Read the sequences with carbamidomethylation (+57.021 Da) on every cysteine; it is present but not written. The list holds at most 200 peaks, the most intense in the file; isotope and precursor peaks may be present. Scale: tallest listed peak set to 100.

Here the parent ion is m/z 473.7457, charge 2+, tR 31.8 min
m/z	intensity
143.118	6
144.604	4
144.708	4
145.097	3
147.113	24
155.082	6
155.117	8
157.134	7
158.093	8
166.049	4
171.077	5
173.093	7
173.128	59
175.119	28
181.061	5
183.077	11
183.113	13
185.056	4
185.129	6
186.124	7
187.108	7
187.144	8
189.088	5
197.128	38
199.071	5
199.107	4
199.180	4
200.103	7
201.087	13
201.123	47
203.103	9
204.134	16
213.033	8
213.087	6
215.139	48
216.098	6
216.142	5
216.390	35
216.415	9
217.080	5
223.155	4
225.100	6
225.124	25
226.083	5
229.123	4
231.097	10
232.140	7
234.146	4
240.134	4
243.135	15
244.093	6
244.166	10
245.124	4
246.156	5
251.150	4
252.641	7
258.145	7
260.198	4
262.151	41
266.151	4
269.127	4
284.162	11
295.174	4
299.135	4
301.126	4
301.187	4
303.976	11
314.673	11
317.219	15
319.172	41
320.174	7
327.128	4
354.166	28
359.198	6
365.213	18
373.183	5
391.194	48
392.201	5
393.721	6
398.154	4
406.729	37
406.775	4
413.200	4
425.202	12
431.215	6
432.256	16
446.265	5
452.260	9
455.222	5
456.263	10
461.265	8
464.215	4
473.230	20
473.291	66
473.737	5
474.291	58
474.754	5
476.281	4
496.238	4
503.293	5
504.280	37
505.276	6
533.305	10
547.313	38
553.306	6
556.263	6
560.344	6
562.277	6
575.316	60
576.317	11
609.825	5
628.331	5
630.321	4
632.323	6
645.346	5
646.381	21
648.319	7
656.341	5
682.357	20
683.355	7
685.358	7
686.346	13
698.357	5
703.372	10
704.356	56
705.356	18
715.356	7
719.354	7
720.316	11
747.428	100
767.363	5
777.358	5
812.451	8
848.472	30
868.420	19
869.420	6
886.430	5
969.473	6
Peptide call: ELEAIESR - 99%
Modifications: none; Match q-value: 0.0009; Source protein: Filamin A interacting protein 1 like (FILIP1L, F1MJB0); Protein positions: 468-475; Taxon: Bos taurus; Stretches of unproven order: E1-L2
Peak identities: y(5) = 575.316 | y(6) = 704.356 | y(3) = 391.194 | a(2) = 215.139 | y(2) = 262.151 | y(4) = 504.280 | y(1) = 175.119 | b(3)-H2O = 354.166 | b(2)-H2O = 225.124 | y(6) M+1 = 705.356 | b(2) = 243.135 | y(6)-H2O = 686.346 | b(4)-H2O = 425.202 | y(5) M+1 = 576.317 | y(1)-NH3 = 158.093 | y(4)²⁺ = 252.641 | a(2) M+1 = 216.142 | y(3)-H2O = 373.183 | y(2)-NH3 = 245.124
Further peaks fit a co-eluting peptide: VTTVTEIGK (2+, m/z 474.27): y(1) = 147.113 | b(2) = 201.123 | y(2) = 204.134 | y(3) = 317.219 | y(5) = 547.313 | y(6) = 646.381 | y(7) = 747.428 | y(8) = 848.472

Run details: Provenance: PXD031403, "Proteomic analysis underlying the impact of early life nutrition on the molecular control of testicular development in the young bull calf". Sample species: Bos taurus. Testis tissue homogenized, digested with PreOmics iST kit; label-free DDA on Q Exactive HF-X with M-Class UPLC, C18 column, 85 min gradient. The sample: material: testes parenchyma. Proteins were cut into peptides with trypsin. The fragments were produced by HCD.